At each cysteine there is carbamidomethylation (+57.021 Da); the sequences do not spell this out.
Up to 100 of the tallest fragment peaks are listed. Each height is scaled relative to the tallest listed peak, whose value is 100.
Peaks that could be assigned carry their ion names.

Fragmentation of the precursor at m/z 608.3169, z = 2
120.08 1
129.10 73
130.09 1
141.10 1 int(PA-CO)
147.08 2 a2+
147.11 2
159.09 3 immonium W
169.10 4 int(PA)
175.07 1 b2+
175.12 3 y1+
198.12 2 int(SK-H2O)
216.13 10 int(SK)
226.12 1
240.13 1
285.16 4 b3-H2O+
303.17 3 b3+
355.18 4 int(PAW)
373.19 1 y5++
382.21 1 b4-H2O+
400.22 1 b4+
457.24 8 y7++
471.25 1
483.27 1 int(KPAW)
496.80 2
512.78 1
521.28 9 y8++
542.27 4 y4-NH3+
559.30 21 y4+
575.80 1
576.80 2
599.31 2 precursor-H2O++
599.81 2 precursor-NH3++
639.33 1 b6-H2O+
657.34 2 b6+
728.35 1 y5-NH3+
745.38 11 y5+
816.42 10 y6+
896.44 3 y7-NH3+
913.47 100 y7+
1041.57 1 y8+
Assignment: SSKPAWPTWR - almost certain, 99%
Elemental formula: C57H82N16O14
Bonds covered: 6 of 9
Order not shown by the fragments: P7-W9

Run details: Sample details: run type: standard. The fragmentation method was HCD. No biological sample was used; the peptides were synthesised.